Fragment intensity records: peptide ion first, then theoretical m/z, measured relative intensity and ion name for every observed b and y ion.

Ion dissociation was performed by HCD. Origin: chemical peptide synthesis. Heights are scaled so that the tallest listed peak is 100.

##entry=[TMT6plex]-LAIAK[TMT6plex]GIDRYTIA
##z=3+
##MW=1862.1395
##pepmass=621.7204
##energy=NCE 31
> 203.139 | 11 y2
> 343.254 | 31 b1
> 414.291 | 14 b2
> 478.339 | 23 b5^2+
> 506.850 | 10 b6^2+
> 527.375 | 11 b3
> 563.392 | 23 b7^2+
> 620.905 | 100 b8^2+
> 623.351 | 45 y5
> 633.374 | 6 y9^2+
> 668.893 | 20 y10^2+
> 725.435 | 15 y11^2+
> 738.378 | 3 y6
> 760.954 | 38 y12^2+
> 831.011 | 5 b11^2+
> 908.484 | 6 y8

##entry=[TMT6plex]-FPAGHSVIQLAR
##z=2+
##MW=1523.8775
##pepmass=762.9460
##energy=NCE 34
> 175.119 | 19 y1
> 246.156 | 2 y2
> 359.240 | 3 y3
> 377.239 | 69 b1
> 413.724 | 11 b6^2+
> 462.275 | 4 y8^2+
> 463.258 | 9 b7^2+
> 474.291 | 2 b2
> 487.299 | 4 y4
> 490.785 | 3 y9^2+
> 519.800 | 5 b8^2+
> 526.304 | 5 y10^2+
> 545.328 | 4 b3
> 574.830 | 18 y11^2+
> 583.830 | 16 b9^2+
> 600.383 | 3 y5
> 602.350 | 5 b4
> 640.372 | 3 b10^2+
> 699.451 | 3 y6
> 739.409 | 5 b5
> 786.483 | 10 y7
> 826.441 | 4 b6
> 923.542 | 8 y8
> 925.509 | 4 b7
> 980.564 | 6 y9
> 1038.593 | 3 b8
> 1051.601 | 6 y10
> 1148.653 | 100 y11
> 1166.652 | 2 b9
> 1279.736 | 3 b10
> 1350.773 | 6 b11

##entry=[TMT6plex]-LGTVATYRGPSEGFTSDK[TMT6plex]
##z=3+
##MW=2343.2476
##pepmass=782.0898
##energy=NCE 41
> 343.254 | 33 b1
> 376.276 | 100 y1
> 400.276 | 23 b2
> 491.303 | 13 y2
> 501.323 | 31 b3
> 546.324 | 12 b8^2+
> 578.335 | 19 y3
> 600.392 | 27 b4
> 671.429 | 30 b5
> 679.382 | 24 y4
> 731.399 | 4 b12^2+
> 772.477 | 22 b6
> 826.451 | 6 y5
> 883.472 | 20 y6
> 935.540 | 4 b7
> 984.997 | 10 b17^2+
> 1001.508 | 7 y17^2+
> 1012.515 | 5 y7
> 1196.600 | 5 y9
> 1253.621 | 8 y10

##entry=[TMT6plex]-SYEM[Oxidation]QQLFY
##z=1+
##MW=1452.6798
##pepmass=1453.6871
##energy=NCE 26
> 317.202 | 6 b1
> 480.266 | 9 b2
> 570.292 | 2 y4
> 609.308 | 31 b3
> 698.351 | 1 y5
> 756.344 | 17 b4
> 884.402 | 30 b5
> 1012.461 | 75 b6
> 1125.545 | 100 b7
> 1272.613 | 96 b8

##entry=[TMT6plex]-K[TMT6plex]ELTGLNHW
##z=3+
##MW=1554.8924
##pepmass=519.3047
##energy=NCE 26
> 205.097 | 7 y1
> 342.156 | 7 y2
> 358.739 | 2 b2^2+
> 415.281 | 2 b3^2+
> 465.805 | 1 b4^2+
> 494.316 | 5 b5^2+
> 550.858 | 15 b6^2+
> 607.879 | 100 b7^2+
> 676.409 | 21 b8^2+
> 1214.751 | 2 b7